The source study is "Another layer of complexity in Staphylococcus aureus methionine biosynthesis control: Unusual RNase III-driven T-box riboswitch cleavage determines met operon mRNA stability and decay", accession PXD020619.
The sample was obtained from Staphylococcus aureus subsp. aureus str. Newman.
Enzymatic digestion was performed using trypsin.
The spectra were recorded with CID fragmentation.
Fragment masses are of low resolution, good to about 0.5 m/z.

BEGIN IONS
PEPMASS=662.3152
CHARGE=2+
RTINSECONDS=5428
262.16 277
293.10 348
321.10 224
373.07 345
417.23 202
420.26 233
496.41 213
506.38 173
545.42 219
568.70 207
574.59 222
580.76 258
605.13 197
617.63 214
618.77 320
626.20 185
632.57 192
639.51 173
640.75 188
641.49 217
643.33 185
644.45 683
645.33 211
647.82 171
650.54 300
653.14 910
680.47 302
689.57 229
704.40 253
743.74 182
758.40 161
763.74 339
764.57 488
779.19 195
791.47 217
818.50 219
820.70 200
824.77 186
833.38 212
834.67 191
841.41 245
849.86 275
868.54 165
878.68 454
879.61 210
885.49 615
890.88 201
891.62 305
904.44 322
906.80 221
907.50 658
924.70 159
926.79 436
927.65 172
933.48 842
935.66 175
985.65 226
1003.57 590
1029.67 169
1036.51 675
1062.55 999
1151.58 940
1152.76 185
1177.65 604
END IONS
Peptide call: (+26)-YMVIREDEDK, 40%
Marked peaks: 1062.55 is b8, 653.14 is precursor-H2O^2, 933.48 is b7, 1177.65 is b9, 1003.57 is y8, 293.10 is a2, 904.44 is y7, 262.16 is y2, 420.26 is b3, 321.10 is b2, 818.50 is b6, 791.47 is y6, 506.38 is y4